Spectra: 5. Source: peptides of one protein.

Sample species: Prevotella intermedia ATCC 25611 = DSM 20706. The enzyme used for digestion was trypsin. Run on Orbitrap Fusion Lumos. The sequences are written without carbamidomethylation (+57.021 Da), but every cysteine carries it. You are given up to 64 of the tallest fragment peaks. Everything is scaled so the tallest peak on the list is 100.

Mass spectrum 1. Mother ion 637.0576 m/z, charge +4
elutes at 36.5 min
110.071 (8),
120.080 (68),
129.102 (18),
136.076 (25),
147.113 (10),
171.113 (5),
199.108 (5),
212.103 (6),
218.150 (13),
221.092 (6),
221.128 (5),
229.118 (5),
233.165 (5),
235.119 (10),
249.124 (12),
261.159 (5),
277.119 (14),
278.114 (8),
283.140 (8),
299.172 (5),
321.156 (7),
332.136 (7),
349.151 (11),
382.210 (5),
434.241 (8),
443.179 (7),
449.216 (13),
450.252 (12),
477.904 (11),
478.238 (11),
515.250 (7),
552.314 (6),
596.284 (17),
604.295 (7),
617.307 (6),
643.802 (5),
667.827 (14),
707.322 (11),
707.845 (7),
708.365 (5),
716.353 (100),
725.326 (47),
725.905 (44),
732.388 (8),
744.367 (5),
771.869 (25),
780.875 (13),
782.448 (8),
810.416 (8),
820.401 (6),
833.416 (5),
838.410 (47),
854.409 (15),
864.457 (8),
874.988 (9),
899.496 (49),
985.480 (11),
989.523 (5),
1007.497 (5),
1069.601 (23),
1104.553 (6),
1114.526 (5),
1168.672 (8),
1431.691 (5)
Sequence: HPDVFELFEPTEDEKKEQEAK
Match confidence: high
Not ruled out: nothing close
Explained peaks: 716.353 is y12++; 120.080 is imm. F; 725.326 is b6; 838.410 is b7; 771.869 is y13-H2O++; 129.102 is y1-H2O; 596.284 is b5; 854.409 is y14++; 277.119 is int. FE; 667.827 is y11++; 449.216 is b4; 780.875 is y13++; 218.150 is y2; 249.124 is int. FE-CO; 985.480 is b8; 478.238 is y12+++ 13C; 477.904 is y12+++; 707.322 is b6-H2O; 235.119 is b2; 147.113 is y1; 810.416 is a7; 732.388 is y6; 110.071 is imm. H; 443.179 is int. PTED; 604.295 is y5; 515.250 is int. KEQE; 707.845 is y12-NH3++; 332.136 is b3-H2O; 820.401 is b7-H2O; 617.307 is y10++; 1104.553 is y9; 199.108 is int. PT; 261.159 is int. LF; 171.113 is int. PT-CO; 989.523 is y8; 1431.691 is y12; 233.165 is int. LF-CO; 1114.526 is b9
Further peaks fit a co-eluting peptide: YGGALPNAVGIPEEQLRK, charge 3, m/z 638.01; its peaks: 221.092 is b2; 278.114 is b3; 349.151 is b4; 744.367 is b8; 899.496 is y7; 1069.601 is y9; 1168.672 is y10

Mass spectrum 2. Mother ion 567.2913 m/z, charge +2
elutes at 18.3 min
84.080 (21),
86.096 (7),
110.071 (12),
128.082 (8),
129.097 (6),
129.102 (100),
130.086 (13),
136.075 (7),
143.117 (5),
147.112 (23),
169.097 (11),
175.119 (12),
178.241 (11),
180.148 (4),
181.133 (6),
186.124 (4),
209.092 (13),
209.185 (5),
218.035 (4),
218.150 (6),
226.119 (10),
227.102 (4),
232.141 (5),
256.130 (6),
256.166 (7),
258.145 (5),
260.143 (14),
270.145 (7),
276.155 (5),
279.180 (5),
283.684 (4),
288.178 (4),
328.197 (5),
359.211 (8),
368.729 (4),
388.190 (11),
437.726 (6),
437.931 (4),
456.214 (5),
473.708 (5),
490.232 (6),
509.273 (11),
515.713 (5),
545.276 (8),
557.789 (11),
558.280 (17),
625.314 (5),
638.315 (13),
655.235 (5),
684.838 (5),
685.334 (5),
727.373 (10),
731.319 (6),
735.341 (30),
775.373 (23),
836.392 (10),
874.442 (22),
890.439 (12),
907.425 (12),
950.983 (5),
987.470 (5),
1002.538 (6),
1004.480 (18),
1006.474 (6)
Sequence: MKVHEYQAK
Match confidence: high
Not ruled out: nothing close
Explained peaks: 129.102 is y1-H2O; 147.112 is y1; 775.373 is y6; 874.442 is y7; 84.080 is imm. K-NH3; 260.143 is b2; 638.315 is y5; 130.086 is y1-NH3; 110.071 is imm. H; 388.190 is y6++; 509.273 is y4; 359.211 is b3; 136.075 is imm. Y; 1002.538 is y8; 218.150 is y2; 437.726 is y7++; 987.470 is b8; 625.314 is b5; 328.197 is y3-H2O
Further peaks fit a co-eluting peptide: KPATPGYENR, charge 2, m/z 566.79; its peaks: 175.119 is y1; 735.341 is y6; 836.392 is y7; 907.425 is y8; 1004.480 is y9

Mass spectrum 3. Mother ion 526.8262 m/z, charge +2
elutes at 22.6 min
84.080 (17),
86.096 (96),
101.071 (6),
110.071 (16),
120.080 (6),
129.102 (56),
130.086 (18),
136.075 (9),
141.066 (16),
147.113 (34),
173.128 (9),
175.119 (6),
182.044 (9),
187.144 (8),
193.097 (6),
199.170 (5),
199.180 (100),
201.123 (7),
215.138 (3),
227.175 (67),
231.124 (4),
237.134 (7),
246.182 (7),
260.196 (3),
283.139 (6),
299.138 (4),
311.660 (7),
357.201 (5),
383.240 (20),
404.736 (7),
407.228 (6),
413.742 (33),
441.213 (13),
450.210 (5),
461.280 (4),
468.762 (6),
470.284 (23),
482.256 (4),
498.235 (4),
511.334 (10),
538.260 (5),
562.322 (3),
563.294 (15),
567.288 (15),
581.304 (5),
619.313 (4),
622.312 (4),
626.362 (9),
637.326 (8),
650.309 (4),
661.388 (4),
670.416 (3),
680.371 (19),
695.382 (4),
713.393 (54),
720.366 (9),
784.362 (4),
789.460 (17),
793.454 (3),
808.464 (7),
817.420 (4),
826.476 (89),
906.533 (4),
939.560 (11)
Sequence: LLLSDKHVK
Match confidence: high
Not ruled out: nothing close
Explained peaks: 199.180 is a2; 86.096 is imm. L/I; 826.476 is y7; 227.175 is b2; 129.102 is y1-H2O; 713.393 is y6; 147.113 is y1; 413.742 is y7++; 470.284 is y8++; 383.240 is y3; 130.086 is y1-NH3; 84.080 is imm. K-NH3; 789.460 is b7-H2O; 110.071 is imm. H; 939.560 is y8; 511.334 is y4; 626.362 is y5; 173.128 is int. LS-CO; 201.123 is int. LS; 246.182 is y2; 808.464 is y7-H2O; 237.134 is int. HV; 404.736 is y7-H2O++; 357.201 is y6++; 695.382 is y6-H2O; 906.533 is b8; 461.280 is y8-H2O++; 670.416 is b6

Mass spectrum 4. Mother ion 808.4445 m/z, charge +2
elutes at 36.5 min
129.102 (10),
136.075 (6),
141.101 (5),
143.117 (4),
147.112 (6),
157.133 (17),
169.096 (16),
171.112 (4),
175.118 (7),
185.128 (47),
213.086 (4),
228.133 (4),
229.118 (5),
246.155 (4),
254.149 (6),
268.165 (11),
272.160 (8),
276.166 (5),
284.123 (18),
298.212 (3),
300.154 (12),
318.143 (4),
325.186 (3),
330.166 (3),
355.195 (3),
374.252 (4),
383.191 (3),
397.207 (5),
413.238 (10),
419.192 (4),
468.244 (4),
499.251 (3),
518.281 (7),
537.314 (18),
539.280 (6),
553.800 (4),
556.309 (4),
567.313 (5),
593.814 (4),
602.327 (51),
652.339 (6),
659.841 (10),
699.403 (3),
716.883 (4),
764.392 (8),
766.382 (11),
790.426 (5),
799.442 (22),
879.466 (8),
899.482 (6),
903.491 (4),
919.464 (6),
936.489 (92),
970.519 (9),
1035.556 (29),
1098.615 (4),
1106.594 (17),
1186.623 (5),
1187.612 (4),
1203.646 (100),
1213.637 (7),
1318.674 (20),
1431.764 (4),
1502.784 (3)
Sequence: IAIDPAVGLNDYKAR
Match confidence: high
Not ruled out: nothing close
Explained peaks: 1203.646 is y11; 936.489 is y8; 602.327 is y11++; 185.128 is b2; 1035.556 is y9; 799.442 is parent-H2O++; 1318.674 is y12; 284.123 is int. DPA; 537.314 is y4; 1106.594 is y10; 157.133 is a2; 169.096 is int. PA; 300.154 is int. AID; 766.382 is y6; 268.165 is int. PAV; 413.238 is b4; 659.841 is y12++; 879.466 is y7; 518.281 is y9++; 175.118 is y1; 919.464 is y8-NH3; 652.339 is y5; 136.075 is imm. Y; 1186.623 is y11-NH3; 397.207 is int. AIDP; 229.118 is int. ID; 141.101 is int. PA-CO; 228.133 is int. LN; 246.155 is y2; 213.086 is int. DP; 171.112 is int. AV; 143.117 is int. AV-CO; 553.800 is y10++; 1431.764 is y13; 593.814 is y11-NH3++; 374.252 is y3; 325.186 is int. PAVG; 1502.784 is y14; 383.191 is int. DPAV; 298.212 is b3

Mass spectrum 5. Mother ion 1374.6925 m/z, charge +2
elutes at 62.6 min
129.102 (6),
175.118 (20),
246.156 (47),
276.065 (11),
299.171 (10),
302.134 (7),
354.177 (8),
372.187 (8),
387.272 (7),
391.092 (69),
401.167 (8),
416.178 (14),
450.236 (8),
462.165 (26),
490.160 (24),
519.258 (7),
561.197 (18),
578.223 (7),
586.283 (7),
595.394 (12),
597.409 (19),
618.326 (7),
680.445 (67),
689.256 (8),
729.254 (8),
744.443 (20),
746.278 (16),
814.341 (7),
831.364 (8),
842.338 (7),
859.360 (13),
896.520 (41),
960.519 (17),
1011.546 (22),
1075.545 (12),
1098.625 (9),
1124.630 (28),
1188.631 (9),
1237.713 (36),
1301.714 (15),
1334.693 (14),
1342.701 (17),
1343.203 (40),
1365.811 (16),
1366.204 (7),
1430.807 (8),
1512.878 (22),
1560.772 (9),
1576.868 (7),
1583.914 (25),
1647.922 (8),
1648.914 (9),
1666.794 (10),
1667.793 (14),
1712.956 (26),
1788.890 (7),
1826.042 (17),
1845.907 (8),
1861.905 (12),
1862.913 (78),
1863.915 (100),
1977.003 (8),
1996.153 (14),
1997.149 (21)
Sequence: CDDVAQGLIEAFKLIDTDM(ox)PIVIR
Match confidence: fairly high
Not ruled out: nothing close
Explained peaks: 391.092 is b3; 680.445 is y6-CH4SO; 896.520 is y8-CH4SO; 1343.203 is parent-CH4SO++ 13C; 1237.713 is y11-CH4SO; 1124.630 is y10-CH4SO; 1712.956 is y15-CH4SO; 462.165 is a4; 1583.914 is y14-CH4SO; 490.160 is b4; 1512.878 is y13-CH4SO; 1011.546 is y9-CH4SO; 1997.149 is y18-CH4SO 13C; 175.118 is y1; 744.443 is y6; 597.409 is y5; 561.197 is b5; 960.519 is y8; 1342.701 is parent-CH4SO++; 1826.042 is y16-CH4SO; 1365.811 is y12-CH4SO; 746.278 is b7; 1301.714 is y11; 1996.153 is y18-CH4SO; 859.360 is b8; 1075.545 is y9; 276.065 is b2; 299.171 is int. VAQ; 1188.631 is y10; 1560.772 is b14; 1648.914 is y14 13C; 729.254 is b7-NH3; 1647.922 is y14; 689.256 is b6; 831.364 is a8; 401.167 is int. DDVA; 387.272 is y3; 842.338 is b8-NH3; 1576.868 is y13; 1788.890 is b16

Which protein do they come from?
Succinate--CoA ligase [ADP-forming] subunit beta (sucC, A0A1P8JJ18).

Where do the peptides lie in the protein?
MKVHEYQAK (1-9), IAIDPAVGLNDYKAR (140-154), HPDVFELFEPTEDEKKEQEAK (219-239), LLLSDKHVK (297-305), CDDVAQGLIEAFKLIDTDMPIVIR (318-341).

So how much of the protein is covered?
21% coverage, from 78 of 377 residues.